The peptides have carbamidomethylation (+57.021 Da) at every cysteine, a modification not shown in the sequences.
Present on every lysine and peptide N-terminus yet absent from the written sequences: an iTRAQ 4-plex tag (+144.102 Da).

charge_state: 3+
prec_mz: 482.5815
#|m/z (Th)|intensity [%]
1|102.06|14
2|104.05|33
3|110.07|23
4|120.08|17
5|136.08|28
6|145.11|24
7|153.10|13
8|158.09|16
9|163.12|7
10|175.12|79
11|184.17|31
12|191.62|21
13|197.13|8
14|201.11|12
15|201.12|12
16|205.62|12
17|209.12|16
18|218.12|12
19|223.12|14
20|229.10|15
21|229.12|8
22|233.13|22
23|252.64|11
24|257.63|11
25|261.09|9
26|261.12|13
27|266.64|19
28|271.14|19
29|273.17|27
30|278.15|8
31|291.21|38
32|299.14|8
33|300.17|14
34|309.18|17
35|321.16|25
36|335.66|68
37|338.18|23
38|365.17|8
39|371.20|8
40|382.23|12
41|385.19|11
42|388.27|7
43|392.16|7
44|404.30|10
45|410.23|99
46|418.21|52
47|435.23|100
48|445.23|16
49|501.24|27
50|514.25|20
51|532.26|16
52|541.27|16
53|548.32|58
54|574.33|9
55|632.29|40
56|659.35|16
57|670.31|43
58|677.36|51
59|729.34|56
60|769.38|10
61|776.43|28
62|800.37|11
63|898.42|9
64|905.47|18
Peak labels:
102.06,E immonium
104.05,M immonium
110.07,H immonium
136.08,Y immonium
145.11,cleaved tag
158.09,y1-NH3
175.12,y1
201.12,int. EV-CO
205.62,b2^2+
218.12,y3^2+
229.12,int. EV
233.13,int. PY-CO
261.09,int. ME
261.12,int. PY
271.14,b3^2+
273.17,b1
321.16,y2-NH3
335.66,b4^2+
338.18,y2
382.23,a2
385.19,b5^2+
410.23,b2
418.21,y3-NH3
435.23,y3
541.27,b3
548.32,y4
659.35,y5-H2O
670.31,b4
677.36,y5
769.38,b5
776.43,y6
898.42,b6
905.47,y7
Interpretation: QHMEVELPYR
Estimated confidence: 99%
Close rivals: -
Calculated mass: 1444.7255 Da | Mass error: -1.9 ppm | Bonds covered: 9 of 9 | Protein's organism: Mus musculus | Observed mass: 1444.723 Da

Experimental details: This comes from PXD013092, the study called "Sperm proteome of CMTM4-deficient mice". The sample originates from Mus musculus. Conditions of this sample: material: sperm; itraq mix: Cmtm4 knockout and wild type. Digestion: trypsin. Mass spectrometer: Q Exactive.